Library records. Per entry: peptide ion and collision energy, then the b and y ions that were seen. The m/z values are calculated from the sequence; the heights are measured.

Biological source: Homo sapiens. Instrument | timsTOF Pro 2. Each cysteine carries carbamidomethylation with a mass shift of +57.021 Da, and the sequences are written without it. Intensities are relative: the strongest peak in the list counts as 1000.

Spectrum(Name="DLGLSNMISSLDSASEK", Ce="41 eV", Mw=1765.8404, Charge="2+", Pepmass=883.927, mass=[286.140, 731.339, 749.368, 836.400, 844.423, 1167.556], abundance=[1000, 721, 140, 424, 483, 198], ann=["b3", "b7", "y7", "y8", "b8", "y11"])

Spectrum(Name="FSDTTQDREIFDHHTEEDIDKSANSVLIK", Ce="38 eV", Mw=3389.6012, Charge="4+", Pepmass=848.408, mass=[350.135, 480.298, 540.733, 670.810, 716.388, 744.461, 796.852, 831.433, 831.493, 899.963, 1102.462], abundance=[507, 881, 712, 1000, 804, 470, 584, 616, 384, 123, 676], ann=["b3", "y9++", "b9++", "b11++", "y13++", "y7", "b13++", "y15++", "y8", "y16++", "b18++"])

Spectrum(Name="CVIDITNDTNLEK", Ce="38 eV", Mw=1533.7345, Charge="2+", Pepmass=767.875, mass=[260.106, 276.155, 373.190, 389.239, 488.217, 503.282, 601.301, 702.349, 719.357, 833.400, 931.419, 934.448, 1047.532, 1162.559, 1275.643], abundance=[392, 307, 426, 632, 747, 378, 1000, 291, 351, 446, 277, 679, 304, 382, 304], ann=["b2", "y2", "b3", "y3", "b4", "y4", "b5", "b6", "y6", "y7", "b8", "y8", "y9", "y10", "y11"])

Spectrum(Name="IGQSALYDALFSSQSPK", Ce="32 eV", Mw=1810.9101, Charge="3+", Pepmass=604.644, mass=[331.198, 447.240, 457.241, 546.288, 570.325, 633.320, 733.388, 780.389, 848.415, 893.473, 919.452, 964.510, 1355.684], abundance=[844, 487, 491, 576, 562, 807, 312, 1000, 230, 811, 312, 290, 156], ann=["y3", "y8++", "b5", "y5", "b6", "y6", "b7", "y7", "b8", "y8", "b9", "y9", "y12"])

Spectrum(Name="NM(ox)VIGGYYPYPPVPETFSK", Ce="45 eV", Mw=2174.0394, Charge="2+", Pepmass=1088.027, mass=[262.086, 381.213, 474.238, 708.356, 751.344, 914.408, 1001.530, 1174.524, 1424.710], abundance=[1000, 898, 868, 714, 533, 366, 278, 454, 330], ann=["b2", "y3", "b4", "y6", "b7", "b8", "y9", "b10", "y12"])

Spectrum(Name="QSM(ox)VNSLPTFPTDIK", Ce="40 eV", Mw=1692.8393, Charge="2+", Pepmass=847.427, mass=[363.133, 375.224, 573.324, 576.245, 663.277, 720.393, 776.361, 918.493, 1232.652, 1565.788], abundance=[1000, 332, 357, 528, 370, 349, 349, 366, 421, 98], ann=["b3", "y3", "y5", "b5", "b6", "y6", "b7", "y8", "y11", "y14"])

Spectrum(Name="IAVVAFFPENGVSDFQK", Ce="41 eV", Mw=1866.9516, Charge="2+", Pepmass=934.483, mass=[275.171, 284.197, 454.302, 537.267, 601.371, 624.299, 748.439, 780.389, 845.492, 894.432, 1120.527, 1267.595, 1331.699], abundance=[503, 962, 648, 897, 713, 573, 1000, 622, 508, 865, 579, 833, 357], ann=["y2", "b3", "b5", "y4", "b6", "y5", "b7", "y7", "b8", "y8", "y10", "y11", "b13"])

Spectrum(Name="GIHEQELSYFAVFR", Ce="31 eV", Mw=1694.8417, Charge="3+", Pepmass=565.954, mass=[320.184, 322.187, 347.661, 401.716, 421.256, 437.214, 492.293, 565.273, 639.361, 694.315, 761.372, 802.425, 807.400, 889.457, 894.432, 1057.495, 1204.563], abundance=[381, 337, 495, 536, 998, 244, 1000, 368, 772, 187, 313, 770, 350, 376, 189, 267, 65], ann=["y5++", "y2", "b6++", "y6++", "y3", "b4", "y4", "b5", "y5", "b6", "b13++", "y6", "b7", "y7", "b8", "b9", "b10"])

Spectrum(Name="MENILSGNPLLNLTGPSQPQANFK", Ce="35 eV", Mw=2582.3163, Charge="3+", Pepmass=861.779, mass=[261.090, 375.133, 408.224, 460.235, 479.261, 488.217, 508.762, 537.272, 601.301, 607.320, 644.338, 688.333, 704.373, 757.902, 832.431, 859.398, 919.463, 992.018, 1016.516, 1048.560, 1069.535, 1073.537, 1162.124, 1174.585, 1296.662, 1401.712, 1510.793, 1514.796], abundance=[424, 1000, 149, 363, 444, 345, 713, 401, 123, 99, 781, 348, 380, 319, 246, 263, 79, 526, 749, 474, 313, 219, 333, 477, 418, 202, 178, 269], ann=["b2", "b3", "y3", "y8++", "y4", "b4", "y9++", "y10++", "b5", "y5", "y12++", "b6", "y6", "y14++", "y7", "b8", "y8", "y19++", "y9", "y20++", "b10", "y10", "y22++", "y11", "b12", "y13", "b14", "y14"])

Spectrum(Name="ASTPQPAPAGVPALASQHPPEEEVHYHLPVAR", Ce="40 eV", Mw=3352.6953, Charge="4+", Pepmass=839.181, mass=[442.277, 485.235, 841.436, 905.455, 1189.106], abundance=[1000, 747, 1000, 556, 833], ann=["y4", "b5", "b18++", "y15++", "y21++"])

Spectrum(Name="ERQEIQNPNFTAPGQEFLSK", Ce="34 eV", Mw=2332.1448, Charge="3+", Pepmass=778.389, mass=[392.701, 414.210, 453.240, 494.297, 543.252, 555.270, 628.805, 656.336, 679.328, 714.847, 718.364, 775.386, 784.395, 808.420, 898.438, 905.473, 976.510, 1077.557, 1109.533, 1256.602, 1357.650], abundance=[715, 670, 466, 864, 656, 606, 733, 579, 729, 665, 833, 597, 729, 366, 715, 742, 385, 1000, 403, 339, 213], ann=["b6++", "b3", "y8++", "y4", "b4", "b9++", "b10++", "b5", "b11++", "b12++", "y13++", "y14++", "b6", "y7", "b7", "y8", "y9", "y10", "b9", "b10", "b11"])